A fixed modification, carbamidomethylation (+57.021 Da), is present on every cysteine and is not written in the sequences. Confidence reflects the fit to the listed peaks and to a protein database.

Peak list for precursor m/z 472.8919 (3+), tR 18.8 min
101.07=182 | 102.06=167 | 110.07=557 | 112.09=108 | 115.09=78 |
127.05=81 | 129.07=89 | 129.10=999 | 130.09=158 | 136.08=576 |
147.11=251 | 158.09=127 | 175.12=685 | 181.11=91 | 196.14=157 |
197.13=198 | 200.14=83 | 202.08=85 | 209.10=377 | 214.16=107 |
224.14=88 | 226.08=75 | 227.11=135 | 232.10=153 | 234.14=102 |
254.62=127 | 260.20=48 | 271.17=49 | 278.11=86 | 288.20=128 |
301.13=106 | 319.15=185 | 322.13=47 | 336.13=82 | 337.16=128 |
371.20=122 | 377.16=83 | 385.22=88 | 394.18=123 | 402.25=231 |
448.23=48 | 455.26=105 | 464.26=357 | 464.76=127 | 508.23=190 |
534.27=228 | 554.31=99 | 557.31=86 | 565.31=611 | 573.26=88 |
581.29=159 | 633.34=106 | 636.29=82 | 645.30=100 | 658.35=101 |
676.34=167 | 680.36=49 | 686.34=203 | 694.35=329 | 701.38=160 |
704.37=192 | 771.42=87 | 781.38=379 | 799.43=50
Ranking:
  HAQGNQSEYNLR, 99%
Molecular formula: C58H89N21O21 | Mass error: -0.2 ppm | Cleavages seen: 10 of 11 | Taxon: Dreissena polymorpha | Residues whose order the peaks leave open: H1-A2
Matched peaks: y1 175.12, y2 288.20, y3 402.25, y4 565.31, y5 694.35, y6 781.38, b2 209.10, b3 337.16, b4 394.18, b5 508.23, b5 2+ 254.62, b6 636.29, y1-NH3 158.09, y2-NH3 271.17, y3-NH3 385.22, y5-H2O 676.34, b3-H2O 319.15, b4-NH3 377.16, a2 181.11, YN internal 278.11, imm(Q) 101.07, imm(E) 102.06, imm(H) 110.07, imm(R-NH3) 112.09, imm(Y) 136.08

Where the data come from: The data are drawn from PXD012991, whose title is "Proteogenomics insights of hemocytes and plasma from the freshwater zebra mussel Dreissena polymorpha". This one is from Dreissena polymorpha. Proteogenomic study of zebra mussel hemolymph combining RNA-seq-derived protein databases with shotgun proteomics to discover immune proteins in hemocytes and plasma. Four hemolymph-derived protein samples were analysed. The digest was prepared with trypsin. Measurements were performed with Q Exactive as the instrument.